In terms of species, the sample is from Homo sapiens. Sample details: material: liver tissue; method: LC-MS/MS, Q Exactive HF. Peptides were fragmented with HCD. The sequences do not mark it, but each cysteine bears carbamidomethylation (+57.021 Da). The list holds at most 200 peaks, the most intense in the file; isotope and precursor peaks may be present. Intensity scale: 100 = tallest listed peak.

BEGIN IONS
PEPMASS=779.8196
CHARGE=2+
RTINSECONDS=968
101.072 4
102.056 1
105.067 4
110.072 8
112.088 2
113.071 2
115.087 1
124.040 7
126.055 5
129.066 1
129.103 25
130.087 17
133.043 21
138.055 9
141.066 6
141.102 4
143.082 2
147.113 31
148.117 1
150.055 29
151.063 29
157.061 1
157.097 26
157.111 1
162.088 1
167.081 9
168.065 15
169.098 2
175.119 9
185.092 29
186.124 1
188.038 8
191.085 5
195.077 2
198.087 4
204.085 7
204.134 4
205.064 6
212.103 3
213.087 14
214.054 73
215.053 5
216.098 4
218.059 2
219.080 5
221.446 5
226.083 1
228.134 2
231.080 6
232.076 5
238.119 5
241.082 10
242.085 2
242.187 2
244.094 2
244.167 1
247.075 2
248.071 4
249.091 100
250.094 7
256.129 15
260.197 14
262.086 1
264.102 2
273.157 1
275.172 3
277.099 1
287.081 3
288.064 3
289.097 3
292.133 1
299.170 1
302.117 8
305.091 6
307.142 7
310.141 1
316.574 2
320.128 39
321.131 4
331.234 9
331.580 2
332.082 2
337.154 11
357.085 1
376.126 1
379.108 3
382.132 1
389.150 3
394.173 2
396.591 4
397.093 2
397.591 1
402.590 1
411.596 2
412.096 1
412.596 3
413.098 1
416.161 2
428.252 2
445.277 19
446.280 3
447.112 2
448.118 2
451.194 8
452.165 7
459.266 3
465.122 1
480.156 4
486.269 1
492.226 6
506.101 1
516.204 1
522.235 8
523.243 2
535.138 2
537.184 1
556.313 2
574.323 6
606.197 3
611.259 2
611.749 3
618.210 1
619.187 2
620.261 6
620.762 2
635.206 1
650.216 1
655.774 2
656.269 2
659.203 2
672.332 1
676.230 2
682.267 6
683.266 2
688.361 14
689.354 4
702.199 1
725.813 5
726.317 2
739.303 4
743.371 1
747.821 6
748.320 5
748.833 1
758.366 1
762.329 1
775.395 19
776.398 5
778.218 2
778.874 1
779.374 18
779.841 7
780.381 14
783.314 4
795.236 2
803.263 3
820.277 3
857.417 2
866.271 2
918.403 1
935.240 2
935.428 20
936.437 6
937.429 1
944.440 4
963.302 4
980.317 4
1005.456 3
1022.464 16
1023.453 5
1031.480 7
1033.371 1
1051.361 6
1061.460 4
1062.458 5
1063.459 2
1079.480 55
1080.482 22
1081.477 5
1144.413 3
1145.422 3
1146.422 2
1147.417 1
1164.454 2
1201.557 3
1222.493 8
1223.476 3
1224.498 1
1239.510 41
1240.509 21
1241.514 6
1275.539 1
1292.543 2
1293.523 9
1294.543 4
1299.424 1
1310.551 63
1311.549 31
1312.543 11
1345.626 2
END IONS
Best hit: TM[+15.9949]ACGSCSNENALK
Probability correct: 0.99
Mods: oxidation on M2; Molecular formula: C58H99N19O25S3; Share of listed intensity explained: 58%; Bonds covered: 12 of 13
Ion assignments: 249.091 b2, 1310.551 y12, 1079.480 y10, 1239.510 y11, 320.128 b3, 1311.549 y12 13C, 147.113 y1, 185.092 b2-CH4SO, 129.103 y1-H2O, 1080.482 y10 13C, 133.043 imm(C(cam)), 1240.509 y11 13C, 935.428 y8, 445.277 y4, 775.395 y7, 130.087 y1-NH3, 1022.464 y9, 256.129 b3-CH4SO, 688.361 y6, 260.197 y2, 1312.543 y12 13C2, 331.234 y3, 1293.523 y12-NH3, 1222.493 y11-NH3, 302.117 b3-H2O, 250.094 b2 13C, 452.165 a4, 231.080 b2-H2O, 936.437 y8 13C, 574.323 y5, 620.261 y11 2+, 305.091 internal CGS, 747.821 parent-CH4SO 2+, 1241.514 y11 13C2, 232.076 internal AC, 1081.477 y10 13C2, 219.080 internal M[+15.9949]A, 748.320 parent-CH4SO 2+ 13C, 1062.458 y10-NH3, 776.398 y7 13C, 191.085 internal M[+15.9949]A-CO, 248.071 internal SC, 321.131 b3 13C, 216.098 internal NE-CO, 480.156 b4, 1061.460 y10-H2O, 289.097 internal ACG, 606.197 b6-H2O, 611.749 y11-NH3 2+, 446.280 y4 13C, 287.081 internal CGS-H2O, 218.059 internal CG, 244.094 internal NE, 1292.543 y12-H2O, 556.313 y5-H2O, 611.259 y11-H2O 2+, 416.161 b4-CH4SO, 428.252 y4-NH3, 242.187 y2-H2O, 655.774 y12 2+, 620.762 y11 2+ 13C, 1063.459 y10-NH3 13C, 148.117 y1 13C, 292.133 a3, 299.170 internal NAL, 918.403 y8-NH3, 758.366 y7-NH3, 226.083 internal NE-H2O, 465.122 internal CGSC, 102.056 imm(E), 537.184 b5, 376.126 internal ACGS